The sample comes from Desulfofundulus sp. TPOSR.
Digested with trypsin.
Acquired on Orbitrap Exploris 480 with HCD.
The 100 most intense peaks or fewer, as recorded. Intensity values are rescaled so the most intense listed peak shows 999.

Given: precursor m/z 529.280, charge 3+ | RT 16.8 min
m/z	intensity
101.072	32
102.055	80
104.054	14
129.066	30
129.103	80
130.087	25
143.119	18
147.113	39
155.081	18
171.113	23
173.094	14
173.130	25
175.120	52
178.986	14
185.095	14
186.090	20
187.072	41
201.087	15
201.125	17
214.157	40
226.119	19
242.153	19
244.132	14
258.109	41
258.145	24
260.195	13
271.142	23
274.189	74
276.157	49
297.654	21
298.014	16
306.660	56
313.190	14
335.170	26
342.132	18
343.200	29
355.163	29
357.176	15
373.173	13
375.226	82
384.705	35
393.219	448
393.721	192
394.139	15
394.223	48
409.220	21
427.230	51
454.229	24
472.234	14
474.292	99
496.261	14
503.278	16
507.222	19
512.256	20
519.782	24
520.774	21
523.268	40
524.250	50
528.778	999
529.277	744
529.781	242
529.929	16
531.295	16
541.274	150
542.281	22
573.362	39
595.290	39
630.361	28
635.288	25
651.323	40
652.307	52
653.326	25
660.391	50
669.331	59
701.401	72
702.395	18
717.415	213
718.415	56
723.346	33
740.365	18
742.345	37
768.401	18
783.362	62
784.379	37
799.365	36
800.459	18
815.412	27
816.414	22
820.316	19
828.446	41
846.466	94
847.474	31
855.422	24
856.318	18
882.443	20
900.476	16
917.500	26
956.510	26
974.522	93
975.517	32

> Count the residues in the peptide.
It has 16 residues.

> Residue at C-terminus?
Lysine [K].

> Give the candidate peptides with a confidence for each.
* QIANNAGAEGSVVVEK, probability 0.99

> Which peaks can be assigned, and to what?
147.11 = y1, 276.16 = y2, 375.23 = y3, 474.29 = y4, 573.36 = y5, 660.39 = y6, 717.42 = y7, 846.47 = y8, 917.50 = y9, 974.52 = y10, 242.15 = b2, 313.19 = b3, 427.23 = b4, 541.27 = b5, 669.33 = b7, 740.37 = b8, 129.10 = y1-H2O, 130.09 = y1-NH3, 258.15 = y2-H2O, 828.45 = y8-H2O, 900.48 = y9-NH3, 956.51 = y10-H2O, 409.22 = b4-H2O, 524.25 = b5-NH3, 595.29 = b6-NH3, 651.32 = b7-H2O, 652.31 = b7-NH3, 723.35 = b8-NH3, 101.07 = a1, 214.16 = a2, 523.27 = prec-H2O(3+), 529.28 = prec(3+), 129.07 = internal-AG, 173.09 = internal-AE-CO, 186.09 = internal-AN, 201.09 = internal-AE, 226.12 = internal-GSV-H2O, 244.13 = internal-GSV, 343.20 = internal-GSVV, 373.17 = internal-EGSV, 102.06 = imm. E, 542.28 = b5 isotope, 718.42 = y7 isotope, 847.47 = y8 isotope, 975.52 = y10 isotope
Likely interfering peptide: DAAVAVVQER/2 at m/z 529.29, with 175.12 = y1, 187.07 = b2, 258.11 = b3, 357.18 = b4, 630.36 = y5, 701.40 = y6